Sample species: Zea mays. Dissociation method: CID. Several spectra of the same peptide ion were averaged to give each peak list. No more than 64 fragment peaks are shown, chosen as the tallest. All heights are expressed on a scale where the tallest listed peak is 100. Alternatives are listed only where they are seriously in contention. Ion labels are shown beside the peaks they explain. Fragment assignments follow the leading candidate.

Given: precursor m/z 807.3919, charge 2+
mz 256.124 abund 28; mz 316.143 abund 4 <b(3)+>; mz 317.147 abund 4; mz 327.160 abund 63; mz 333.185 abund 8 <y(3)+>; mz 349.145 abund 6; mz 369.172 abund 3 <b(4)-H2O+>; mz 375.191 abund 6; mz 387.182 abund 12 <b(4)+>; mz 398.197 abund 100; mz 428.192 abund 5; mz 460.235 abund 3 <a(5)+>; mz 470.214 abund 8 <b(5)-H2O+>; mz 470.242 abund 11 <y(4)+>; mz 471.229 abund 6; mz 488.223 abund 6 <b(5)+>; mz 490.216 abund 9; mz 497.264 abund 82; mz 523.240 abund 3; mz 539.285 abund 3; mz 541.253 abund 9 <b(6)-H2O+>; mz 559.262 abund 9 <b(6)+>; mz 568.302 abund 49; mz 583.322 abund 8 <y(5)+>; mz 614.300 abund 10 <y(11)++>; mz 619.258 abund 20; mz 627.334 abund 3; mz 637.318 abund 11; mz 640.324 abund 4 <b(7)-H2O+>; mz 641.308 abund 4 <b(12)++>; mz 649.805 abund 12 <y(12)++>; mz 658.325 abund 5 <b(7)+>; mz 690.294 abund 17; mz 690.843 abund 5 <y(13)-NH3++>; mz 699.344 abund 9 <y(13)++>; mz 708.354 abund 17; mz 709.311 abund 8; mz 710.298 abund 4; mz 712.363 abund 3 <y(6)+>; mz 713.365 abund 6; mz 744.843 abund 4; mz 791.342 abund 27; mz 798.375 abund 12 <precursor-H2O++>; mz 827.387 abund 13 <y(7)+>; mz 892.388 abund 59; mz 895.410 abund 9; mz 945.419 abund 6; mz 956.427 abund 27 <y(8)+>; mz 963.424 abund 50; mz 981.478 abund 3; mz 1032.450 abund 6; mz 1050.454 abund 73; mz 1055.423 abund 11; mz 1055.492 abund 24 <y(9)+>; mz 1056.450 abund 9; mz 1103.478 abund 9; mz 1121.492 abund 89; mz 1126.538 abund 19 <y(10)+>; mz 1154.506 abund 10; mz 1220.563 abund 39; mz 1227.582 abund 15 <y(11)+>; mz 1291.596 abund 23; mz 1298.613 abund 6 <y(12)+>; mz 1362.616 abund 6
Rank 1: TDVATAVEDELHSAR
How sure: near certain
Calculated mass: 1612.7693 Da | Explained intensity: 22% | Backbone bonds with an ion: 11 of 14